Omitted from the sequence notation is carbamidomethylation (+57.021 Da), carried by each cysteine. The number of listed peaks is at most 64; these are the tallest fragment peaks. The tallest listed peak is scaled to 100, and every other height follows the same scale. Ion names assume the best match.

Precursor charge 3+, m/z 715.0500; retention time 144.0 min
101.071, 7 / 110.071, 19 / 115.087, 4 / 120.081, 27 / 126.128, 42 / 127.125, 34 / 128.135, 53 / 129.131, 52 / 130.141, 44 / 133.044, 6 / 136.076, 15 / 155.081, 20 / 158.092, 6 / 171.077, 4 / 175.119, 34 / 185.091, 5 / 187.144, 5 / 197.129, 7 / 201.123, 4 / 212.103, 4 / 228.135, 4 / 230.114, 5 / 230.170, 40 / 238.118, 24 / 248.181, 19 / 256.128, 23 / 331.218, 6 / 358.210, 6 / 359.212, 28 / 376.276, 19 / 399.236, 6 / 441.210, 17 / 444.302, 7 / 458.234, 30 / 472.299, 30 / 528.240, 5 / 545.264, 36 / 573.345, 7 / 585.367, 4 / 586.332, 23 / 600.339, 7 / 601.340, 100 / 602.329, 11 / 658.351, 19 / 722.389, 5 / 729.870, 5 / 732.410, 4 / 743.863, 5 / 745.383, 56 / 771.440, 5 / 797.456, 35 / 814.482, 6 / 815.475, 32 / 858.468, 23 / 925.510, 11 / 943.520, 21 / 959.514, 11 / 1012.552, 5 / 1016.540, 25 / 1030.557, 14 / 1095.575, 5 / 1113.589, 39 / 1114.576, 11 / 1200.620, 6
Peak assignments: 101.07 -> imm. Q, 158.09 -> y1-NH3, 175.12 -> y1, 185.09 -> b2-H2O, 238.12 -> int PGT-H2O, 256.13 -> int PGT, 441.21 -> y4-NH3, 458.23 -> y4, 528.24 -> y5-NH3, 545.26 -> y5, 658.35 -> y6, 745.38 -> y7, 858.47 -> y8, 959.51 -> y9, 1016.54 -> y10, 1095.58 -> y11-H2O, 1113.59 -> y11, 1200.62 -> y12
Match: TTGEIVLTQSPGTLSLSPGER - high
PTMs: none | Calculated monoisotopic mass: 2142.1168 Da | Error: +5.3 ppm | Matched intensity: 31% | Cleavages seen: 10 of 20 | Protein: Immunoglobulin kappa variable 3-20 (IGKV3-20, P01619) | Measured neutral mass: 2142.128 Da

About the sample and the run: This sample is of Homo sapiens origin. Sample details: material: induced sputum supernatant. Spectra were acquired by HCD fragmentation.